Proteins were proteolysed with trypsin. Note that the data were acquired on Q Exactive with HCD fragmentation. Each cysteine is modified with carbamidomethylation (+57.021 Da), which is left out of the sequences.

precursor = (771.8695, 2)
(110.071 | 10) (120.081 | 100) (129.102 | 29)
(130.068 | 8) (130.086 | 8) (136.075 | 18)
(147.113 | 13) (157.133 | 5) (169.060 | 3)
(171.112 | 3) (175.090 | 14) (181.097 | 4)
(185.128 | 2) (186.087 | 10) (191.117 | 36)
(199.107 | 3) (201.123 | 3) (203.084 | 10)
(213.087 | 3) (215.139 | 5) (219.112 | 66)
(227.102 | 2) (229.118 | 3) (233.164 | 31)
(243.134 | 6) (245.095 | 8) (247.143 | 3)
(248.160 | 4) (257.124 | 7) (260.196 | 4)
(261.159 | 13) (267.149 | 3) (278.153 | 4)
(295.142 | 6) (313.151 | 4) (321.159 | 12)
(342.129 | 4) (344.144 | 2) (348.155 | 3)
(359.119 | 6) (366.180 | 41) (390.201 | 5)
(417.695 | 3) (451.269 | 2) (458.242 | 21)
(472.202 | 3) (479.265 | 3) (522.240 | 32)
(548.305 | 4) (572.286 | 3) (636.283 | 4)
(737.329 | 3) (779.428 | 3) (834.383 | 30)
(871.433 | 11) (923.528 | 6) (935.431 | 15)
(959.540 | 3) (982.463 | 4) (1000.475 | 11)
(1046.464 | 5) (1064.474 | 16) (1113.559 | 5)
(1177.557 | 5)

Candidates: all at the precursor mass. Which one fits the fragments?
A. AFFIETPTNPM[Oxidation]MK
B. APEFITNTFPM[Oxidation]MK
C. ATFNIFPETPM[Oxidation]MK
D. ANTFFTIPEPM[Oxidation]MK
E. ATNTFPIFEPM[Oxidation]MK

Answer: A
Totals of matched b and y ions: 13 for A, 3 for B, 3 for C, 4 for D and 3 for E.

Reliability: 0.95
Runners-up: AFFIETPTNPMM[Oxidation]K, 0.05
Peak labels (best match): imm F 120.081; y1-H2O 129.102; y1-NH3 130.086; y1 147.113; int. TP-CO 171.112; int. TP-H2O 181.097; a2 191.117; int. TP 199.107; int. IE-CO 215.139; b2 219.112; int. FI-CO 233.164; int. IE 243.134; int. PM[Oxidation] 245.095; int. FI 261.159; int. FF-CO 267.149; y2 278.153; int. FF 295.142; int. PTN 313.151; b3 366.180; int. FIE 390.201; y7 2+ 417.695; a4 451.269; y4-CH4SO 458.242; b4 479.265; y4 522.240; y5-CH4SO 572.286; y5 636.283; y6 737.329; y7 834.383; y8-CH4SO 871.433; y8 935.431; y9-CH4SO 1000.475; y9-H2O 1046.464; y9 1064.474; y10-CH4SO 1113.559; y10 1177.557